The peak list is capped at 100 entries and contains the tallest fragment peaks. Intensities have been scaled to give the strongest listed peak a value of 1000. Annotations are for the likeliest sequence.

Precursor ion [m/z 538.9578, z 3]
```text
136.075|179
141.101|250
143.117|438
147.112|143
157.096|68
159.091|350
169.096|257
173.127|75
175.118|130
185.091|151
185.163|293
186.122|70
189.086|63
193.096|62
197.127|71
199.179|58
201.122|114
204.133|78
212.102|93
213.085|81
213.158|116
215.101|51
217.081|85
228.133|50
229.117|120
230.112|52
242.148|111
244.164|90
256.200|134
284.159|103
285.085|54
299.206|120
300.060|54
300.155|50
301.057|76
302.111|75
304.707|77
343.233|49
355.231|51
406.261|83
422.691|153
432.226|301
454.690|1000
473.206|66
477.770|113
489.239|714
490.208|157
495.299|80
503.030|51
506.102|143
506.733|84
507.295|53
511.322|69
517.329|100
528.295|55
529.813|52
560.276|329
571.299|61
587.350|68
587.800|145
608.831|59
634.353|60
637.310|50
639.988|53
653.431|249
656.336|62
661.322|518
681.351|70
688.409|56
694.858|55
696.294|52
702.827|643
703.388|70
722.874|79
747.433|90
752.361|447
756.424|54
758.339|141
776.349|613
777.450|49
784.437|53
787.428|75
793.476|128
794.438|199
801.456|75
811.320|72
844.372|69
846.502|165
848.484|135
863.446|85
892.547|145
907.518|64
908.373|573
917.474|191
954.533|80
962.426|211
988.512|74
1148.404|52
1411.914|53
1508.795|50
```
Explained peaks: 175.118 [y1 +R], 489.239 [y4 +GQE], 560.276 [y5 +A], 661.322 [y6 +T], 776.349 [y7 +D], 962.426 [y8 +W], 722.874 [y12++], 299.206 [b2 +[+57.0215]-IK], 653.431 [b5 +LQI], 954.533 [b7 +WD], 477.770 [b7++], 528.295 [b8++ +T], 758.339 [y7-H2O], 473.206 [y8-NH3++], 141.101 [b2-H2O++], 143.117 [a1], 212.102 [internal TAG-H2O], 230.112 [internal TAG], 355.231 [internal LQI], 159.091 [immonium W]
Peptide call: [+57.0215]-IKLQIWDTAGQER
Reliability: 60%
Other possibilities: [+57.0215]-IKIQLWDTAGQER (confidence 10%); [+57.0215]-IKLQLWDTAGQER (confidence 10%); IK[+57.0215]LQIWDTAGQER (confidence 5%)

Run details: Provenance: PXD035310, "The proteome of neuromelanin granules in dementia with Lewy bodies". organism=Homo sapiens. The peptides result from digestion with trypsin. Instrument used: Orbitrap Fusion Lumos. Fragmentation used: HCD.